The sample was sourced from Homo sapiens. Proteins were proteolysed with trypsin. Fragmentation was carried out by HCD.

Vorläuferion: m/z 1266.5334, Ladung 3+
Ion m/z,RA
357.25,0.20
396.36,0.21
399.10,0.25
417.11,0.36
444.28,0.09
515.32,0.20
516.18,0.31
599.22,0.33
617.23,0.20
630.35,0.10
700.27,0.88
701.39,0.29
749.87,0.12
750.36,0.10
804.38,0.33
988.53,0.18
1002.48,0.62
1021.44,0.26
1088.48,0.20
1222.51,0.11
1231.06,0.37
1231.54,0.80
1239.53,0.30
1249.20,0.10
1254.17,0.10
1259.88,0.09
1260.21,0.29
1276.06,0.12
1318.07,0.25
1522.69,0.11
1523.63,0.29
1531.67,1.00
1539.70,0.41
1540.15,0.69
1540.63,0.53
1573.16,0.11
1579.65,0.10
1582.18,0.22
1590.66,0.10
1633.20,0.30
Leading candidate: C[+57.0215]GSEVTTPEN[+0.9840]SSSPGMMDMHDDNSNQSSIADASPIK - toss-up, 60%; else C[+57.0215]GSEVTTPENSSSPGMMDMHDDNSNQSSIADASPIK at M+1 - long shot, 25%
A deamidated peptide is hard to tell from a heavier isotope of the unmodified one.
Protein: B-cell CLL/lymphoma 7 protein family member A (BCL7A, Q4VC05) | Residues: 71-106
Identified fragments for the leading candidate:
y3 357.25
y4 444.28
y5 515.32
y6 630.35
y7 701.39
y10 988.53
y20++ 1088.48
y23-NH3++ 1222.51
y23++ 1231.06
y25++ 1318.07
y29-NH3++ 1523.63
y31++ 1633.20